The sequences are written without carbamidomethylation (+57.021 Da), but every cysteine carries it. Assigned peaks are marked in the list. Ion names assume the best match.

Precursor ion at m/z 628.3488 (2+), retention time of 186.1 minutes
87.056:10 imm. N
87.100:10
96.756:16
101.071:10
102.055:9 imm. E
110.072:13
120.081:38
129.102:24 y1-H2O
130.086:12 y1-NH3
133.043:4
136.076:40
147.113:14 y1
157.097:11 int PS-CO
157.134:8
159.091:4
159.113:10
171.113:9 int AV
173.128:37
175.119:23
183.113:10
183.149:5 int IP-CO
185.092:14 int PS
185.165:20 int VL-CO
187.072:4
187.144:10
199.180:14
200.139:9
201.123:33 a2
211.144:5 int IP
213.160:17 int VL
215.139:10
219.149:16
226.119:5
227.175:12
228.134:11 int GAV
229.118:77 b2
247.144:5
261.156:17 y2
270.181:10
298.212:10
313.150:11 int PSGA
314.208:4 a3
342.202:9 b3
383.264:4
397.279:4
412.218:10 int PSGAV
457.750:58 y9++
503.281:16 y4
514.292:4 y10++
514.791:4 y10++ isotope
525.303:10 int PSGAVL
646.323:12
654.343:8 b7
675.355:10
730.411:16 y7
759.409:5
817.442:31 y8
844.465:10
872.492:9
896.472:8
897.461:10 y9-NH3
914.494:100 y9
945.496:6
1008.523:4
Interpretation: IDIPSGAVLENK
Probability: 99%
Runners-up: none
Modified residues: none
Error: +0.9 ppm
Matched intensity: 59%
Cleavages seen: 8 of 11
Protein match: UTP--glucose-1-phosphate uridylyltransferase (TRIADDRAFT_32175, B3SAK4)
Residues: 473-484
Order not shown by the fragments: I1-D2, G6-A7, L9-E10

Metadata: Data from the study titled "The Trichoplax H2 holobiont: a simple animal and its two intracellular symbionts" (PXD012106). Sample from Trichoplax sp. H2. The proteins had been digested by trypsin. Acquisition: HCD on Q Exactive.